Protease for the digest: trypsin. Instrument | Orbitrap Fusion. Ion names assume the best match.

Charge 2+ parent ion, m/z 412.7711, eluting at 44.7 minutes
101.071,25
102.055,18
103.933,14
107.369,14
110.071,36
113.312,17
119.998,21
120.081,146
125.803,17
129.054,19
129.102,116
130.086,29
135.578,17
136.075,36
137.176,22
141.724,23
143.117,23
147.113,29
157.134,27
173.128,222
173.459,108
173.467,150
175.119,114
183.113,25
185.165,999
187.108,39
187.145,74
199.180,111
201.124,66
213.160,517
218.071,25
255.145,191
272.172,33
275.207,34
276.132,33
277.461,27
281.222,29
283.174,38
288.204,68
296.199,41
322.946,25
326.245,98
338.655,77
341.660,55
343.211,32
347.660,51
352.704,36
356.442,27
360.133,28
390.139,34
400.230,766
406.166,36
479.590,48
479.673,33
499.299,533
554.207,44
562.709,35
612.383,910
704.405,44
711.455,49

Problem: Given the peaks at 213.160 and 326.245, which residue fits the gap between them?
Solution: Subtraction gives 113.085, which matches the residue mass of leucine or isoleucine (L/I) (113.084).

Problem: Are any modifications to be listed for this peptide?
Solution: No, there is none to report.

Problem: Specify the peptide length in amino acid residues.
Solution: 8 residues in total.

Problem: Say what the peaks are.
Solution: {"y1 +R": 175.119, "y2 +P": 272.172, "y3 +A": 343.211, "y4 +G": 400.230, "y5 +V": 499.299, "y6 +L": 612.383, "y7 +V": 711.455, "b2 +LV": 213.160, "b3 +L": 326.245, "y2-NH3": 255.145, "a2": 185.165}

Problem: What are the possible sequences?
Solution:
  LVLVGAPR, probability 99%

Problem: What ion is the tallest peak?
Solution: m/z 185.165 corresponds to a2, i.e. the first 2 residues (LV), charge 1+, minus CO.

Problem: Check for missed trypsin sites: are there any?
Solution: Missed cleavages: none.

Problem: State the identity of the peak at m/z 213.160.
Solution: The ion b2 accounts for m/z 213.160: the first 2 residues (LV), charge 1+.